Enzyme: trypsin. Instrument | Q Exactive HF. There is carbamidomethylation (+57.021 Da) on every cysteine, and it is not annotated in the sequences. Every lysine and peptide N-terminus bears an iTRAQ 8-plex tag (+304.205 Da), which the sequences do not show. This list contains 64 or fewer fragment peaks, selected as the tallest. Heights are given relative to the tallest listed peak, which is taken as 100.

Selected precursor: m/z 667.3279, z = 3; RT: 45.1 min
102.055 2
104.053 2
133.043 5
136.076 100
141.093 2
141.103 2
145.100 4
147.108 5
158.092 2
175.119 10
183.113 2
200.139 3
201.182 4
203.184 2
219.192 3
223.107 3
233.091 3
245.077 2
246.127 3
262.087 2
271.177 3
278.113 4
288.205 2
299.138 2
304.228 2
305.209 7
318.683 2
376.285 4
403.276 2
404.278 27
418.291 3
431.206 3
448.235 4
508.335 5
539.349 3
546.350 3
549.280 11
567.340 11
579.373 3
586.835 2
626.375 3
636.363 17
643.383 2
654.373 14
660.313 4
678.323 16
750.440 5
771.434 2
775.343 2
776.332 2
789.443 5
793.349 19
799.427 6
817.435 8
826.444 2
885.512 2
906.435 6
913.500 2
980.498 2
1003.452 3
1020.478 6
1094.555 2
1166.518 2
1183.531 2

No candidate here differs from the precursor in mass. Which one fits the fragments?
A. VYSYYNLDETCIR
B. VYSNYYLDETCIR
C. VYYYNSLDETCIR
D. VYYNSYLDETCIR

Answer: A
Matched b and y ion counts: 15 for A, 11 for B, 10 for C and 10 for D.

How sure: high
Labelled peaks:
ion	m/z
imm Y	136.076
b(1)+	404.278
y(6)+	793.349
b(3)-H2O+	636.363
y(5)+	678.323
b(3)+	654.373
b(2)+	567.340
y(4)+	549.280
y(1)+	175.119
b(4)+	817.435
y(8)+	1020.478
y(7)+	906.435
b(4)-H2O+	799.427
a(4)+	789.443
imm C(cam)	133.043
y(5)-H2O+	660.313
a(1)+	376.285
y(3)+	448.235
int YN	278.113
a(3)+	626.375
y(8)-NH3+	1003.452
a(2)+	539.349
y(2)-NH3+	271.177
y(3)-NH3+	431.206
y(9)+	1183.531
b(6)+	1094.555
b(5)+	980.498
int DE	245.077
imm E	102.055
y(2)+	288.205
int TC	262.087
y(6)-H2O+	775.343
y(9)-NH3+	1166.518
y(6)-NH3+	776.332
y(1)-NH3+	158.092